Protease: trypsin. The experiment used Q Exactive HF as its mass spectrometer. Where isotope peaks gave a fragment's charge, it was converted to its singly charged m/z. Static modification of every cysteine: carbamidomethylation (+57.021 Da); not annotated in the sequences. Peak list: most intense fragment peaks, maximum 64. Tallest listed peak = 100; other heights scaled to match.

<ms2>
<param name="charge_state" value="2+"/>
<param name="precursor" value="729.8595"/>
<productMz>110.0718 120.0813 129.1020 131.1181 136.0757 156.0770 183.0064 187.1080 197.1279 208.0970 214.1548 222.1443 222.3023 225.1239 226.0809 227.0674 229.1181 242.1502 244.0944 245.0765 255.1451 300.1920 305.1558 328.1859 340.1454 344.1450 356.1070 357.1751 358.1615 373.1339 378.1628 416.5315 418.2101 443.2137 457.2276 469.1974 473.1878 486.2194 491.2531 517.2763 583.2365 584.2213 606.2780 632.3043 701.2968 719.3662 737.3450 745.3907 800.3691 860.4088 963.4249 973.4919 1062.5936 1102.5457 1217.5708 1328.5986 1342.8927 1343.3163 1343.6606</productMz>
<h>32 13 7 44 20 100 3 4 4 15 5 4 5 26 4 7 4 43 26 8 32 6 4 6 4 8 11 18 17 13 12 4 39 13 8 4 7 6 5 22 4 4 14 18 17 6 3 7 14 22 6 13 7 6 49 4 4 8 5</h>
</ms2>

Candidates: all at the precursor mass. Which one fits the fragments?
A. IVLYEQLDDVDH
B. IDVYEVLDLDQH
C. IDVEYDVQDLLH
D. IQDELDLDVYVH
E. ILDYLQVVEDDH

Which one? D, IQDELDLDVYVH.

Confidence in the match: very strong, 99%
Assigned peaks: imm H (110.07) | imm Y (136.08) | y1 (156.08) | a2 (214.15) | b2-17 (225.12) | internal-DE-18 (227.07) | internal-LD (229.12) | b2 (242.15) | internal-QD (244.09) | internal-DE (245.08) | y2 (255.15) | internal-LDV (328.19) | b3-17 (340.15) | internal-DLD (344.15) | b3 (357.18) | internal-DEL (358.16) | internal-QDE (373.13) | y3 (418.21) | internal-DLDV (443.21) | internal-LDLD (457.23) | b4-17 (469.20) | internal-DELD (473.19) | b4 (486.22) | internal-LDVY (491.25) | y4 (517.28) | y5 (632.30) | y6 (745.39) | y7 (860.41) | y8 (973.49) | y9 (1102.55) | y10 (1217.57) | y11-17 (1328.60)